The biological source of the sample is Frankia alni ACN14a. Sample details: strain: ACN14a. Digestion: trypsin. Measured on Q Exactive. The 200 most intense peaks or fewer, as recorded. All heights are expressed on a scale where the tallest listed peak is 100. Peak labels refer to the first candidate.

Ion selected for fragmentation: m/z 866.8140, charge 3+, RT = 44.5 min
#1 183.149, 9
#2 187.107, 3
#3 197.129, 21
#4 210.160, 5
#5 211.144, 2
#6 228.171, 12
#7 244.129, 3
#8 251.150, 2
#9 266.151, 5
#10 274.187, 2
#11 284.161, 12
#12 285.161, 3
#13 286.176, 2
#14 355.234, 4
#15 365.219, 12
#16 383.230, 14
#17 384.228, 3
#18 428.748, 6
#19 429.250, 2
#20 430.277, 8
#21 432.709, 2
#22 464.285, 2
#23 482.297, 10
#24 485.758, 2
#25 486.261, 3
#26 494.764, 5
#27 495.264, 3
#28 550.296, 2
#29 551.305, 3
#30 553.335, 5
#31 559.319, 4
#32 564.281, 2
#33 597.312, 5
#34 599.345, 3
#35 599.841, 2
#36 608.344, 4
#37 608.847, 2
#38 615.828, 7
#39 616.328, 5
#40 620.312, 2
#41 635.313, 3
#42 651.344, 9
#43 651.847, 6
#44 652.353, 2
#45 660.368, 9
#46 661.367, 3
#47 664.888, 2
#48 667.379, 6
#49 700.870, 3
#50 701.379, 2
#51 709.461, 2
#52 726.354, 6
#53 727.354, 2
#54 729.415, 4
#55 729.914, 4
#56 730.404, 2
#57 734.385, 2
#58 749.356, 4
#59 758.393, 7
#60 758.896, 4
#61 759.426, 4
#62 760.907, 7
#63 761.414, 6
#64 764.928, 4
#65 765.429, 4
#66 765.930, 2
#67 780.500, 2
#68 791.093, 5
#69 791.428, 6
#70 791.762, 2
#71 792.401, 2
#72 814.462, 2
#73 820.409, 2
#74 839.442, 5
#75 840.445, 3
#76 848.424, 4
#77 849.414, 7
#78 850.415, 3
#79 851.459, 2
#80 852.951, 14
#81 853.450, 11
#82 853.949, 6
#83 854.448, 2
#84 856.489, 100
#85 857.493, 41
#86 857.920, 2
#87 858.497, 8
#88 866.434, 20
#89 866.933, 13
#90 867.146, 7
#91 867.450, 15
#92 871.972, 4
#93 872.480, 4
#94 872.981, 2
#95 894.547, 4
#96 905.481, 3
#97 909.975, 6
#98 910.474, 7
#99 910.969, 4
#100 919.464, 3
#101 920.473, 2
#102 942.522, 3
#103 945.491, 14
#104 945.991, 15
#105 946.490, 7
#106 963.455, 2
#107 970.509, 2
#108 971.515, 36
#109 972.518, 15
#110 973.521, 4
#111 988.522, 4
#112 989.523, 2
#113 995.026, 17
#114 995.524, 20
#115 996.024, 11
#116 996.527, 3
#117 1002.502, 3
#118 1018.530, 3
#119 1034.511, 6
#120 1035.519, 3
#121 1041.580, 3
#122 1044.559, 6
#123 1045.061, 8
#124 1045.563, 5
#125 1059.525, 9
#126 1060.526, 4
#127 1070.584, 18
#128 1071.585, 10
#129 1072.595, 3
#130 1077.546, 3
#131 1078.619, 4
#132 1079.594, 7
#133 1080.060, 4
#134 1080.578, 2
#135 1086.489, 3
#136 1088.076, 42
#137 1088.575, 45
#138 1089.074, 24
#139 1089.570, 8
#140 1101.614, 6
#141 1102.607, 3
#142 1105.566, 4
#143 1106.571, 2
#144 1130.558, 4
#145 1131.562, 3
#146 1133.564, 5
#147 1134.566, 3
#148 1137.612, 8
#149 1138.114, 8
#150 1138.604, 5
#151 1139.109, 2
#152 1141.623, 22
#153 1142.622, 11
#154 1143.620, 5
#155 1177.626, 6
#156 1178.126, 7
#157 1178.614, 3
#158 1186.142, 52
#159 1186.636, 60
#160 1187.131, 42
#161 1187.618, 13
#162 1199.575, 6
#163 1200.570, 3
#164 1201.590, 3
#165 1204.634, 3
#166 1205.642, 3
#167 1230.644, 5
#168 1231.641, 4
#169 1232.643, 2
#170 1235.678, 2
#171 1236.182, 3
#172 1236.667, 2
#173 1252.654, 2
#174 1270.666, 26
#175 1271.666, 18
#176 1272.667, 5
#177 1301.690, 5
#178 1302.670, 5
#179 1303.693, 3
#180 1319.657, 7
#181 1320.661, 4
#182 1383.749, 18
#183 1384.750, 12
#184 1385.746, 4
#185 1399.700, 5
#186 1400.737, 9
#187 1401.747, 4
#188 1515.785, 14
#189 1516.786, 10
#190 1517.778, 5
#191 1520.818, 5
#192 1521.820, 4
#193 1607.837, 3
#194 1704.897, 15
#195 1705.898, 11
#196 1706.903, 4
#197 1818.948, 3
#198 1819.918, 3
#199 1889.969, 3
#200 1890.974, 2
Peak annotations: 187.11 -> int. VS, 197.13 -> int. VP, 210.16 -> b_2-H2O, 211.14 -> b_2-NH3, 228.17 -> b_2, 251.15 -> int. HL, 266.15 -> int. PVS-H2O, 274.19 -> y_2, 284.16 -> int. PVS, 286.18 -> int. VSV, 355.23 -> b_7++, 383.23 -> int. VPVS, 428.75 -> y_8++, 429.25 -> y_8++ isotope, 430.28 -> y_4, 482.30 -> int. PVSVV, 486.26 -> y_9++, 553.34 -> int. PVSVVA, 559.32 -> y_5, 564.28 -> int. PSHLE, 599.35 -> b_12-H2O++, 608.34 -> b_12++, 608.85 -> b_12++ isotope, 635.31 -> int. PSHLEA, 660.37 -> y_6, 661.37 -> y_6 isotope, 664.89 -> b_13++, 709.46 -> b_7, 729.42 -> b_14++, 729.91 -> b_14++ isotope, 760.91 -> y_14++, 761.41 -> y_14++ isotope, 764.93 -> b_15++, 765.43 -> b_15++ isotope, 765.93 -> b_15++ 2nd isotope, 780.50 -> b_8, 791.09 -> y_23+++, 791.43 -> y_23+++ isotope, 791.76 -> y_23+++ 2nd isotope, 814.46 -> b_16++, 852.95 -> y_16++, 853.45 -> y_16++ isotope, 853.95 -> y_16++ 2nd isotope, 854.45 -> y_16++ 3rd isotope, 856.49 -> y_8, 857.49 -> y_8 isotope, 858.50 -> y_8 2nd isotope, 871.97 -> b_17++, 872.48 -> b_17++ isotope, 872.98 -> b_17++ 2nd isotope, 894.55 -> b_9, 909.98 -> y_17++, 910.47 -> y_17++ isotope, 910.97 -> y_17++ 2nd isotope, 945.49 -> y_18++, 945.99 -> y_18++ isotope, 946.49 -> y_18++ 2nd isotope, 971.52 -> y_9, 972.52 -> y_9 isotope, 973.52 -> y_9 2nd isotope, 995.03 -> y_19++, 995.52 -> y_19++ isotope, 996.02 -> y_19++ 2nd isotope, 996.53 -> y_19++ 3rd isotope, 1044.56 -> y_20++, 1045.06 -> y_20++ isotope, 1045.56 -> y_20++ 2nd isotope, 1070.58 -> y_10, 1071.59 -> y_10 isotope, 1072.60 -> y_10 2nd isotope, 1078.62 -> b_11, 1088.08 -> y_21++, 1088.58 -> y_21++ isotope, 1089.07 -> y_21++ 2nd isotope, 1089.57 -> y_21++ 3rd isotope, 1137.61 -> y_22++, 1138.11 -> y_22++ isotope, 1141.62 -> y_11, 1142.62 -> y_11 isotope, 1143.62 -> y_11 2nd isotope, 1177.63 -> y_23-NH3++, 1178.13 -> y_23-NH3++ isotope, 1186.14 -> y_23++, 1186.64 -> y_23++ isotope, 1187.13 -> y_23++ 2nd isotope, 1235.68 -> y_24++, 1236.18 -> y_24++ isotope, 1252.65 -> y_12-H2O, 1270.67 -> y_12, 1271.67 -> y_12 isotope, 1272.67 -> y_12 2nd isotope, 1383.75 -> y_13, 1384.75 -> y_13 isotope, 1385.75 -> y_13 2nd isotope, 1520.82 -> y_14, 1521.82 -> y_14 isotope, 1607.84 -> y_15, 1704.90 -> y_16, 1705.90 -> y_16 isotope, 1706.90 -> y_16 2nd isotope, 1818.95 -> y_17, 1889.97 -> y_18, 1890.97 -> y_18 isotope
Top hit: KVPVSVVANPSHLEAVDPVTEGVVR [almost certain]
Elemental formula: C115H192N32O36
Intensity explained: 71%
Protein's organism: Frankia alni
Observed mass: 2597.420 Da